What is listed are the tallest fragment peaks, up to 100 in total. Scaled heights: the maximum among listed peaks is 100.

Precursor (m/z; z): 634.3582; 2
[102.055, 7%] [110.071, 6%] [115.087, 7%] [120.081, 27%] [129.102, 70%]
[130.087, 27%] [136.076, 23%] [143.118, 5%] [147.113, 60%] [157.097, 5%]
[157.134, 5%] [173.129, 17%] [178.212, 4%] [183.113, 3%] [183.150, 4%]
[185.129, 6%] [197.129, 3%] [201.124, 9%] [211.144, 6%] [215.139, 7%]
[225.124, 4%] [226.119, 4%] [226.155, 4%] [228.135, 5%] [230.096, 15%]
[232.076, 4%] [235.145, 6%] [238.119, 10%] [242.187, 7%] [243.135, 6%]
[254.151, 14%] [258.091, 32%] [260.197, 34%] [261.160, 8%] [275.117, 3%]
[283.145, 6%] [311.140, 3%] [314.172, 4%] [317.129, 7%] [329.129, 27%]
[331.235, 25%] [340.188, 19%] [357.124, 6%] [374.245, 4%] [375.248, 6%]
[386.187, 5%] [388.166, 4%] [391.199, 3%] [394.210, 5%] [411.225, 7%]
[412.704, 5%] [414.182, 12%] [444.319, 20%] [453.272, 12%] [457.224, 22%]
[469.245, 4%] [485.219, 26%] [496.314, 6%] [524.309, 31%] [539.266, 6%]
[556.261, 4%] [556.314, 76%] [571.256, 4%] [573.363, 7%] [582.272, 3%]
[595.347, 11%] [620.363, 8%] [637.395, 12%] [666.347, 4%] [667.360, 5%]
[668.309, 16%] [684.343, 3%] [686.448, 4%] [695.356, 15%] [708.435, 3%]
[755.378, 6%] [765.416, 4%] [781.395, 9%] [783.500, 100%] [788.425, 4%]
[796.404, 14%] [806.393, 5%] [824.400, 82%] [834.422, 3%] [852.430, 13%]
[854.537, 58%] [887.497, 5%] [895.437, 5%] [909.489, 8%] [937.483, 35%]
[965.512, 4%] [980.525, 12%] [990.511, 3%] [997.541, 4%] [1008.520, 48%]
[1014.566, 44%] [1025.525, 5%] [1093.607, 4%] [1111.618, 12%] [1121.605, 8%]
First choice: KLY[Phospho]PNKIALK, low / KLY[Phospho]PNIKALK, very low
Two adjacent residues could be the other way round.
Neutral mass: 1266.702 Da
Peaks accounted for under the best match: 147.113 (y1) | 260.197 (y2) | 331.235 (y3) | 444.319 (y4) | 686.448 (y6) | 783.500 (y7) | 242.187 (b2) | 485.219 (b3) | 582.272 (b4) | 824.400 (b6) | 412.704 (b6²⁺) | 937.483 (b7) | 469.245 (b7²⁺) | 1008.520 (b8) | 1121.605 (b9) | 129.102 (y1-H2O) | 130.087 (y1-NH3) | 806.393 (b6-H2O) | 990.511 (b8-H2O) | 457.224 (a3) | 796.404 (a6) | 909.489 (a7) | 980.525 (a8) | 1093.607 (a9) | 453.272 (internal PNKI) | 524.309 (internal PNKIA) | 637.395 (internal PNKIAL) | 136.076 (imm. Y)

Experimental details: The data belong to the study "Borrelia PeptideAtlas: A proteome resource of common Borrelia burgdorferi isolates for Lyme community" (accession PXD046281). Sample: Borreliella burgdorferi. The sample: run type: fraction series; strain: B31-5A4; extract: total proteome, high pH reversed-phase fractionation; fraction: fraction 11.